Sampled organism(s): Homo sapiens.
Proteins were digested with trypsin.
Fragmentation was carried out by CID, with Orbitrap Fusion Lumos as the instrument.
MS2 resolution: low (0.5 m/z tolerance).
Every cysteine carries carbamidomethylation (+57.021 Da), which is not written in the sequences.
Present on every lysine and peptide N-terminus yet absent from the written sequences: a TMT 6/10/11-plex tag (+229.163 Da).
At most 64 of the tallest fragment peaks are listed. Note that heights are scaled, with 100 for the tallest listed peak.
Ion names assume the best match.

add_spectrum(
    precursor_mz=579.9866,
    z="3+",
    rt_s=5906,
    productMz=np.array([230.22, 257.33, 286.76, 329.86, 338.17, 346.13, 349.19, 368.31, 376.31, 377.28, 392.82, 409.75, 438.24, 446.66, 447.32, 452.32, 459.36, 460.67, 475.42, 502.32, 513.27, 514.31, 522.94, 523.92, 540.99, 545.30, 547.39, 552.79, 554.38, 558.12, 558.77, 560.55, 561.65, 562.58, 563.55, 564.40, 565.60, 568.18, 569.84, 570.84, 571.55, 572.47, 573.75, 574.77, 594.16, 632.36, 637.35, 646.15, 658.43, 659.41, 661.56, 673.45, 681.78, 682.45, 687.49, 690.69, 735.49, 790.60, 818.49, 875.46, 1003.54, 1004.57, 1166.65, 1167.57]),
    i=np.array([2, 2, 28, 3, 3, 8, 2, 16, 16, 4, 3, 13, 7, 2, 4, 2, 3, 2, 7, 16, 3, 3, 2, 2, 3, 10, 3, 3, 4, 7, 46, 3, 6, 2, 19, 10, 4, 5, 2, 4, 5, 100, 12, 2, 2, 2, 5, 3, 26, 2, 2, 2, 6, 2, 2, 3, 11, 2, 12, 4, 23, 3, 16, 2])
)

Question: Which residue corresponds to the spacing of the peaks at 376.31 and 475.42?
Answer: Gap: 99.11 | Match: valine (V) | Residue mass: 99.07

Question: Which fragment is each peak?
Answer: 376.31 -> y1+, 475.42 -> y2+, 572.47 -> y3+, 286.76 -> y3++, 735.49 -> y4+, 368.31 -> y4++, 540.99 -> y7++, 545.30 -> b3+, 658.43 -> b4+, 818.49 -> b5+, 409.75 -> b5++, 875.46 -> b6+, 438.24 -> b6++, 1003.54 -> b7+, 502.32 -> b7++, 1166.65 -> b8+, 632.36 -> b9++, 377.28 -> y1+ isotope, 659.41 -> b4+ isotope, 1004.57 -> b7+ isotope, 1167.57 -> b8+ isotope

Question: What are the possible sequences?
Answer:
#1 SPMLCGQYPVK | 99%

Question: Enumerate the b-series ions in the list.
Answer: b3, b4, b5, b6, b7, b8 and b9.